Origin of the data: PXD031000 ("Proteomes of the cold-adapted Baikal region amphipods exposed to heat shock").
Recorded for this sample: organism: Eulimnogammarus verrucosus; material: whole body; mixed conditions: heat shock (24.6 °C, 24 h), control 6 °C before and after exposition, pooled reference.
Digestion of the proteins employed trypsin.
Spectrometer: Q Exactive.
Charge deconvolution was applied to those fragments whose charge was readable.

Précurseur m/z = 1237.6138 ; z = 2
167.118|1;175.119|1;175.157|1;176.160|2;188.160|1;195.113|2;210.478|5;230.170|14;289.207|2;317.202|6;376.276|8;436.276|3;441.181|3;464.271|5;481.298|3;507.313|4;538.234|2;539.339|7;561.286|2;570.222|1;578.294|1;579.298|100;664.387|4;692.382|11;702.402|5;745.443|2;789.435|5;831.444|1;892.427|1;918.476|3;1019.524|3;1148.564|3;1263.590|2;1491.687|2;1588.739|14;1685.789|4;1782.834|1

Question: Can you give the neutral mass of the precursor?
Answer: The calculation (m/z − 1.00728) × 2 returns 2473.213 Da.

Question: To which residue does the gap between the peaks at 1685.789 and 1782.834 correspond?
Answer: Measured gap 97.045 versus residue mass 97.053: a match to proline (P).

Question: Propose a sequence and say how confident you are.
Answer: (tmt)-SFDIPPPPMEESSEYYK(tmt)
Conf.: 99%

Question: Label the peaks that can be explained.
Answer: internal PP-CO = 167.118; internal PP = 195.113; cleaved tag = 230.170; a1 = 289.207; b1 = 317.202; y1 = 376.276; a2 = 436.276; b2 = 464.271; y2 = 539.339; b3-H2O = 561.286; b3 = 579.298; a4 = 664.387; b4 = 692.382; y3 = 702.402; b5 = 789.435; y4 = 831.444; y5 = 918.476; y8 = 1263.590; y10 = 1491.687; y11 = 1588.739; y12 = 1685.789; y13 = 1782.834

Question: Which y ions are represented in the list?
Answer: y1, y2, y3, y4, y5, y8, y10, y11, y12 and y13.

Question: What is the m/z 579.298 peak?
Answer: m/z 579.298 is due to b3, that is, the first 3 residues (SFD), charge 1+.